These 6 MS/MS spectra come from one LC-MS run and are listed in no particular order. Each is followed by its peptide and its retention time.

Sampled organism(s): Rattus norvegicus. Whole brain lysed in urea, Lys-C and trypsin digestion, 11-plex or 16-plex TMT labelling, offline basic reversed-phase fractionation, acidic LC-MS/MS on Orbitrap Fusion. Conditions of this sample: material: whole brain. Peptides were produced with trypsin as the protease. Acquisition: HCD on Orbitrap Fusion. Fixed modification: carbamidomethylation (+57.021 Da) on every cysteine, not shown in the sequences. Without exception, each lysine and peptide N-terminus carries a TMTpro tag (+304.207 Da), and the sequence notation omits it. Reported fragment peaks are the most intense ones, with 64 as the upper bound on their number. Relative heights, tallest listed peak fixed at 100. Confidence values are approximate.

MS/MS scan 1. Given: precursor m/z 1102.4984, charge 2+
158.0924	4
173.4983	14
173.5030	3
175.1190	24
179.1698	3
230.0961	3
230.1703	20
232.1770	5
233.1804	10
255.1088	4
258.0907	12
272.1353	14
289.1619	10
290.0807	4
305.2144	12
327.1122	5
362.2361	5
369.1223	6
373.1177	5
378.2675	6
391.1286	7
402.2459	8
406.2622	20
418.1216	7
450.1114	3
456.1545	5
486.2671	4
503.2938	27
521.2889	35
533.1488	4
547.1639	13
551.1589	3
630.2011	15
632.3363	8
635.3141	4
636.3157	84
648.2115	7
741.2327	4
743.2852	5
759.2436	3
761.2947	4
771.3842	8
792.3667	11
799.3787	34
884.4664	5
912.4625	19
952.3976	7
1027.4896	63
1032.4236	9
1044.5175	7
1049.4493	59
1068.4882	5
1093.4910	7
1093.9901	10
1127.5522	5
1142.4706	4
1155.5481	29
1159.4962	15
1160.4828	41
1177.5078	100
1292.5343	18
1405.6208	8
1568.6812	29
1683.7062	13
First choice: TDDYLDQPCCETINR
Probability correct: 99%
Could also be: none close
Interpreted peaks:
| m/z | ion |
|---|---|
| 175.1190 | y1 |
| 289.1619 | y2 |
| 402.2459 | y3 |
| 503.2938 | y4 |
| 632.3363 | y5 |
| 792.3667 | y6 |
| 952.3976 | y7 |
| 1049.4493 | y8 |
| 1177.5078 | y9 |
| 1292.5343 | y10 |
| 1405.6208 | y11 |
| 1568.6812 | y12 |
| 1683.7062 | y13 |
| 406.2622 | b1 |
| 521.2889 | b2 |
| 636.3157 | b3 |
| 799.3787 | b4 |
| 912.4625 | b5 |
| 1027.4896 | b6 |
| 1155.5481 | b7 |
| 158.0924 | y1-17 |
| 272.1353 | y2-17 |
| 486.2671 | y4-17 |
| 1032.4236 | y8-17 |
| 1159.4962 | y9-18 |
| 1160.4828 | y9-17 |
| 378.2675 | a1 |
| 771.3842 | a4 |
| 884.4664 | a5 |
| 1127.5522 | a7 |
| 1093.4910 | p-18^2 |
| 1093.9901 | p-17^2 |
| 230.0961 | int PC-28 |
| 258.0907 | int PC |
| 290.0807 | int CE |
| 373.1177 | int CET-18 |
| 391.1286 | int CET |
| 418.1216 | int PCC |
| 450.1114 | int CCE |
| 547.1639 | int PCCE |
| 551.1589 | int CCET |
| 648.2115 | int PCCET |
| 761.2947 | int PCCETI |
| 305.2144 | whole tag |
Recorded at 41.5 min

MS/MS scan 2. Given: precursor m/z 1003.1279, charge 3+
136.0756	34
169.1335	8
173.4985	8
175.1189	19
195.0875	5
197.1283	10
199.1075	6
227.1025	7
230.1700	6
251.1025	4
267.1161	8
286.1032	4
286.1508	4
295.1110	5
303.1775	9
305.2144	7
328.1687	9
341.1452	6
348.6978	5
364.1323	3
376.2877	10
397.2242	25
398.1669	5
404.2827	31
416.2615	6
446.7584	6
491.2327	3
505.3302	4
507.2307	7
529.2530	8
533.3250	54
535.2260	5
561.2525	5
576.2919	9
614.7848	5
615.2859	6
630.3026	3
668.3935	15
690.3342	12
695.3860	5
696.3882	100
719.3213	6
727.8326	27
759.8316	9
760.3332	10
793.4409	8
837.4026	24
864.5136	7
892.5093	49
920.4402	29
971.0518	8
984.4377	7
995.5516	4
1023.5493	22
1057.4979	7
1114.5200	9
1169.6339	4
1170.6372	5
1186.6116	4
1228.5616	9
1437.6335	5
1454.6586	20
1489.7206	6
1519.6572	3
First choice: VEYPVMYSTDPENGHM[Oxidation]FNCIQR
Probability correct: 99%
Could also be: none close
Interpreted peaks:
| m/z | ion |
|---|---|
| 175.1189 | y1 |
| 303.1775 | y2 |
| 416.2615 | y3 |
| 576.2919 | y4 |
| 690.3342 | y5 |
| 837.4026 | y6 |
| 984.4377 | y7 |
| 561.2525 | y8^2 |
| 759.8316 | y12^2 |
| 404.2827 | b1 |
| 533.3250 | b2 |
| 696.3882 | b3 |
| 793.4409 | b4 |
| 892.5093 | b5 |
| 1023.5493 | b6 |
| 1186.6116 | b7 |
| 1489.7206 | b10 |
| 286.1508 | y2-17 |
| 920.4402 | y7-64 |
| 1057.4979 | y8-64 |
| 529.2530 | y8-64^2 |
| 1114.5200 | y9-64 |
| 1228.5616 | y10-64 |
| 1454.6586 | y12-64 |
| 727.8326 | y12-64^2 |
| 376.2877 | a1 |
| 505.3302 | a2 |
| 668.3935 | a3 |
| 864.5136 | a5 |
| 995.5516 | a6 |
| 169.1335 | int PV-28 |
| 195.0875 | int GH |
| 197.1283 | int PV |
| 199.1075 | int PE-28 |
| 227.1025 | int PE |
| 251.1025 | int YS |
| 267.1161 | int MY-28 |
| 295.1110 | int MY |
| 328.1687 | int PVM |
| 341.1452 | int PEN |
| 398.1669 | int PENG |
| 491.2327 | int YPVM |
| 535.2260 | int PENGH |
| 136.0756 | imm Y |
| 305.2144 | whole tag |
| 760.3332 | y12^2 13C |
Recorded at 65.2 min

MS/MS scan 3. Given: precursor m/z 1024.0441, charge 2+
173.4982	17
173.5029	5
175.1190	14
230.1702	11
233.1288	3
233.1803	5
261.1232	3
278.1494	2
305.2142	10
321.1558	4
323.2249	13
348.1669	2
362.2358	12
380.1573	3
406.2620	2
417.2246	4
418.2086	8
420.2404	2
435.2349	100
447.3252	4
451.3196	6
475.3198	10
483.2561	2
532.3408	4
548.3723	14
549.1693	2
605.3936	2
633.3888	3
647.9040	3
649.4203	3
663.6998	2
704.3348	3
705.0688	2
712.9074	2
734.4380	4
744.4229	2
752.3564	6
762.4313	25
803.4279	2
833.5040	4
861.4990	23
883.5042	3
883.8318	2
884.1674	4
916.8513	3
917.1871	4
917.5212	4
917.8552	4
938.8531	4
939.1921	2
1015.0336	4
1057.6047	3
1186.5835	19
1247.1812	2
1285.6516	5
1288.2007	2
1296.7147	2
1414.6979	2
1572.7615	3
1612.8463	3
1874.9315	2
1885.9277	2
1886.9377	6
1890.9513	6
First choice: GLGTEVPGSLQGPDPYR
Probability correct: 99%
Could also be: none close
Interpreted peaks:
| m/z | ion |
|---|---|
| 175.1190 | y1 |
| 435.2349 | y3 |
| 704.3348 | y6 |
| 1186.5835 | y11 |
| 1285.6516 | y12 |
| 1414.6979 | y13 |
| 1572.7615 | y15 |
| 362.2358 | b1 |
| 475.3198 | b2 |
| 532.3408 | b3 |
| 633.3888 | b4 |
| 762.4313 | b5 |
| 861.4990 | b6 |
| 1612.8463 | b14 |
| 321.1558 | y2-17 |
| 417.2246 | y3-18 |
| 418.2086 | y3-17 |
| 744.4229 | b5-18 |
| 447.3252 | a2 |
| 605.3936 | a4 |
| 734.4380 | a5 |
| 833.5040 | a6 |
| 1015.0336 | p-18^2 |
| 233.1288 | int PY-28 |
| 261.1232 | int PY |
| 483.2561 | int PGSLQ |
| 305.2142 | whole tag |
Recorded at 61.3 min

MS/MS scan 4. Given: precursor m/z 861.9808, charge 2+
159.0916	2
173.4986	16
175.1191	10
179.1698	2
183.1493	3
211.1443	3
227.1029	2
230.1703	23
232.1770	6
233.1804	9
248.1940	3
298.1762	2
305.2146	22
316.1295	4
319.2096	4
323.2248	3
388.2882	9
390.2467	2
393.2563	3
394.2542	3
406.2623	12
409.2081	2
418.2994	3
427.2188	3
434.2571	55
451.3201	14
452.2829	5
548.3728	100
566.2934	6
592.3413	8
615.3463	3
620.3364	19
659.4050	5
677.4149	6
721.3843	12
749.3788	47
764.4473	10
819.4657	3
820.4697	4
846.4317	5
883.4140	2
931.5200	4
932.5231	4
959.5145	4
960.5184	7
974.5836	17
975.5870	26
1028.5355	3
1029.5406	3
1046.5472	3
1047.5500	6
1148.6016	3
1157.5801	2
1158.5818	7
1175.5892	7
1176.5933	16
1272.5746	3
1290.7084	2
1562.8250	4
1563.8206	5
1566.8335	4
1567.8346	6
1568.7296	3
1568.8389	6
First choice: EWEPLSEPK
Probability correct: 99%
Could also be: none close
Interpreted peaks:
| m/z | ion |
|---|---|
| 451.3201 | y1 |
| 548.3728 | y2 |
| 677.4149 | y3 |
| 764.4473 | y4 |
| 974.5836 | y6 |
| 434.2571 | b1 |
| 620.3364 | b2 |
| 749.3788 | b3 |
| 846.4317 | b4 |
| 959.5145 | b5 |
| 1046.5472 | b6 |
| 1175.5892 | b7 |
| 659.4050 | y3-18 |
| 1028.5355 | b6-18 |
| 1157.5801 | b7-18 |
| 406.2623 | a1 |
| 592.3413 | a2 |
| 721.3843 | a3 |
| 931.5200 | a5 |
| 183.1493 | int PL-28 |
| 211.1443 | int PL |
| 227.1029 | int EP |
| 298.1762 | int PLS |
| 316.1295 | int WE |
| 427.2188 | int EPLS |
| 159.0916 | imm W |
| 305.2146 | whole tag |
| 932.5231 | a5 13C |
| 1029.5406 | b6-18 13C |
Recorded at 60.4 min

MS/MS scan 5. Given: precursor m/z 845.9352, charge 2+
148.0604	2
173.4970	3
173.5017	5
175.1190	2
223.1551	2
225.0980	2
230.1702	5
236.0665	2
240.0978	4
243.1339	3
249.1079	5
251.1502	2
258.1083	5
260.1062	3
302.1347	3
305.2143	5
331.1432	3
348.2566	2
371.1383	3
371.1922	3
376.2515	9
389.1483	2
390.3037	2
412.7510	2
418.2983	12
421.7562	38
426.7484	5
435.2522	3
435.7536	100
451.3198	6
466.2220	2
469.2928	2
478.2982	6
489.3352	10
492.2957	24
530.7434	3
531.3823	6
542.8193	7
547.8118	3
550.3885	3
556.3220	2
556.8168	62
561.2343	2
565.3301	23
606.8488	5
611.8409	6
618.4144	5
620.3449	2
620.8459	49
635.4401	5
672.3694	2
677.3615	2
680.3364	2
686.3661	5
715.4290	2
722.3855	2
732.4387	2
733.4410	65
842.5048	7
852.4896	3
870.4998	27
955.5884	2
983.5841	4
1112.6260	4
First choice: LLSDHIEQMATE
Probability correct: 99%
Could also be: none close
Interpreted peaks:
| m/z | ion |
|---|---|
| 148.0604 | y1 |
| 249.1079 | y2 |
| 418.2983 | b1 |
| 531.3823 | b2 |
| 618.4144 | b3 |
| 733.4410 | b4 |
| 870.4998 | b5 |
| 983.5841 | b6 |
| 492.2957 | b6^2 |
| 1112.6260 | b7 |
| 556.8168 | b7^2 |
| 620.8459 | b8^2 |
| 686.3661 | b9^2 |
| 302.1347 | y3-18 |
| 561.2343 | y5-18 |
| 715.4290 | b4-18 |
| 852.4896 | b5-18 |
| 547.8118 | b7-18^2 |
| 611.8409 | b8-18^2 |
| 677.3615 | b9-18^2 |
| 390.3037 | a1 |
| 842.5048 | a5 |
| 955.5884 | a6 |
| 223.1551 | int HI-28 |
| 240.0978 | int EQ-18 |
| 243.1339 | int IE |
| 251.1502 | int HI |
| 258.1083 | int EQ |
| 260.1062 | int QM |
| 331.1432 | int QMA |
| 371.1383 | int EQM-18 |
| 371.1922 | int IEQ |
| 389.1483 | int EQM |
| 305.2143 | whole tag |
Recorded at 69.6 min

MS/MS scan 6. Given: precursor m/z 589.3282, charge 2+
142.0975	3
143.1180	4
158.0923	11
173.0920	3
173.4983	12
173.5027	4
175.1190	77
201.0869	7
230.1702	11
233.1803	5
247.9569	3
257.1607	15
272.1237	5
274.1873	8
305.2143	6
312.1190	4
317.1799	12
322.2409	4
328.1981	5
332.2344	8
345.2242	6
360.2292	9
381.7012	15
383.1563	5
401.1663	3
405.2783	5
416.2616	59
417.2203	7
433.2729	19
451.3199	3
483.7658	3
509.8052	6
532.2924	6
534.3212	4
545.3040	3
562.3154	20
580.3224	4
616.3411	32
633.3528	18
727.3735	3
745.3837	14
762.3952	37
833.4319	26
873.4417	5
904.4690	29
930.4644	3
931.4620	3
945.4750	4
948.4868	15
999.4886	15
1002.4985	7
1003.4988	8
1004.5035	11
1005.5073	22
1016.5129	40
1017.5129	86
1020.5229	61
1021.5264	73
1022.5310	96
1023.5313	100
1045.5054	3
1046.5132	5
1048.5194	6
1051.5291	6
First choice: QEAEAAVR
Probability correct: 99%
Could also be: none close
Interpreted peaks:
| m/z | ion |
|---|---|
| 175.1190 | y1 |
| 274.1873 | y2 |
| 345.2242 | y3 |
| 416.2616 | y4 |
| 545.3040 | y5 |
| 616.3411 | y6 |
| 745.3837 | y7 |
| 433.2729 | b1 |
| 562.3154 | b2 |
| 633.3528 | b3 |
| 762.3952 | b4 |
| 833.4319 | b5 |
| 904.4690 | b6 |
| 158.0923 | y1-17 |
| 257.1607 | y2-17 |
| 328.1981 | y3-17 |
| 727.3735 | y7-18 |
| 405.2783 | a1 |
| 534.3212 | a2 |
| 580.3224 | p-18^2 |
| 272.1237 | int AEA |
| 401.1663 | int EAEA |
| 305.2143 | whole tag |
Recorded at 15.0 min